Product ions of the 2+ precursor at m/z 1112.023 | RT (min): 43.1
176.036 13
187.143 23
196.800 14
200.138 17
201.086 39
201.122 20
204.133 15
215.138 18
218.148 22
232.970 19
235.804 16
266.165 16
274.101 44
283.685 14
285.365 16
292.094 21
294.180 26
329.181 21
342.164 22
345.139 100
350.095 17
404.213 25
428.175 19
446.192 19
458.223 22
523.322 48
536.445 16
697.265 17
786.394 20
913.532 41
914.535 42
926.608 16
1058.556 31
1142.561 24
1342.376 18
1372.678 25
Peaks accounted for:
* 294.180 = y2 +FK
* 523.322 = y4 +TK
* 1142.561 = y9
* 274.101 = b3 +SGE
* 345.139 = b4 +A
* 458.223 = b5 +I
* 1372.678 = y11-64
Top hit: SGEAITIDM[Oxidation]FFDDEITKFK (90%)
Modifications: oxidation on M9; Chemical formula: C100H151N21O34S; Theoretical neutral mass: 2222.0453 Da; Bonds covered: 6 of 18; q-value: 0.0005; Protein: ATP-dependent exonuclease (Fjoh_0730, A5FM07); Residues: 159-177; Protein's organism: Flavobacterium johnsoniae; Measured neutral mass: 2222.031 Da; Order not shown by the fragments: S1-E3, T6-F10, F11-I15, T16-K17, F18-K19

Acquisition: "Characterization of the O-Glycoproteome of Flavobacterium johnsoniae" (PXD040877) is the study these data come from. This one is from Flavobacterium johnsoniae UW101. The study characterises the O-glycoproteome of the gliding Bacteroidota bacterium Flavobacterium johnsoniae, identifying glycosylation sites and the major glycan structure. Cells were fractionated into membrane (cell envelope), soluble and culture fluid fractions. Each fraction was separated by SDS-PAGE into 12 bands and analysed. Sample details: strain: UW101; material: soluble fraction; extract: SDS-PAGE gel bands, trypsin digest. Proteins were proteolysed with trypsin. Note that the instrument was Orbitrap Fusion Lumos.